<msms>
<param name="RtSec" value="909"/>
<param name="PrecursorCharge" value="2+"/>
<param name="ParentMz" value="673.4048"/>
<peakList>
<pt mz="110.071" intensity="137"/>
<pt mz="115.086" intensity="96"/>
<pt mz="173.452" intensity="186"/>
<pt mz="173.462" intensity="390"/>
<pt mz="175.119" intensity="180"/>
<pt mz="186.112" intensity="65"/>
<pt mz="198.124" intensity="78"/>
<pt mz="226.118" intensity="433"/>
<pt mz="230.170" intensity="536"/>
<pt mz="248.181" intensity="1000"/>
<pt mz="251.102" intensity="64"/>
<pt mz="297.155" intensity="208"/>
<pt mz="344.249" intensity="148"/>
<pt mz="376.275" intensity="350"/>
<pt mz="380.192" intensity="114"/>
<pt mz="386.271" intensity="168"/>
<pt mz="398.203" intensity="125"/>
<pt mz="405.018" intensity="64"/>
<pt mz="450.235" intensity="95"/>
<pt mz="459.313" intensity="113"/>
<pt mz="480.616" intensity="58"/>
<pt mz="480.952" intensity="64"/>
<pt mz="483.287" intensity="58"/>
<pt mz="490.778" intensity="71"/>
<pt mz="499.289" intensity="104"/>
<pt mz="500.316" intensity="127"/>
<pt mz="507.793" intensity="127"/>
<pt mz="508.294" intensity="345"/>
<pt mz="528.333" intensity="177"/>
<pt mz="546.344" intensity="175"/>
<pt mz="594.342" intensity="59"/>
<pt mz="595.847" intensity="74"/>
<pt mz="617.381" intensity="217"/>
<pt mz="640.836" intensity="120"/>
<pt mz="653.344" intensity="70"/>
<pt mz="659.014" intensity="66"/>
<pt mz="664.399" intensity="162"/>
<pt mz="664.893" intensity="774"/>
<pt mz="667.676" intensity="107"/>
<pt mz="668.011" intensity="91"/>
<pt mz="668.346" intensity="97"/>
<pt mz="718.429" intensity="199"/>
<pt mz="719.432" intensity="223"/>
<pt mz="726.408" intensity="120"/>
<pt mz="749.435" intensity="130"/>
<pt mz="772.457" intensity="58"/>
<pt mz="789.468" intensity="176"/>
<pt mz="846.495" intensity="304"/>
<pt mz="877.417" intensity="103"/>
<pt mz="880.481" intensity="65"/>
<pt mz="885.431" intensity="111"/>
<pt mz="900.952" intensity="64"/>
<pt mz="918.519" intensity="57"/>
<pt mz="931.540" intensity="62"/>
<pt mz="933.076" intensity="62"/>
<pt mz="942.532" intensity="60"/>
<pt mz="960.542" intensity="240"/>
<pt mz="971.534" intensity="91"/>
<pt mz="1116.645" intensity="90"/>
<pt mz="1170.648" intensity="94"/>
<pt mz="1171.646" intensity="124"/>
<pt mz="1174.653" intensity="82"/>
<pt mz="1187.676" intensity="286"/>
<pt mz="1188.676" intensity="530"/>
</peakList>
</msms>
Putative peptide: (+229.16)-RNPEMLK(+229.16)
Est. probability: 0.98
Formula: C53[13C]8H106N14[15N]2O15S
Calculated monoisotopic mass: 1344.7953 Da
Error: -0.2 ppm
Share of listed intensity explained: 27%
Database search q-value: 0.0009
Precursor neutral mass: 1344.795 Da
Labelled peaks: 376.275 (y1), 749.435 (y4), 846.495 (y5), 960.542 (y6), 386.271 (b1), 500.316 (b2), 726.408 (b4), 942.532 (y6-H2O), 483.287 (b2-NH3), 664.399 (p-H2O++), 664.893 (p-NH3++), 230.170 (tag ion)

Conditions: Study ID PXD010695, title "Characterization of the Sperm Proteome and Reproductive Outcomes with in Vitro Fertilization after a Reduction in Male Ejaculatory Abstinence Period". The sample under study is from Homo sapiens. Sample details: material: sperm from semen; clinical group: normal. Protein cleavage by trypsin. Data were collected with HCD fragmentation on Orbitrap Fusion.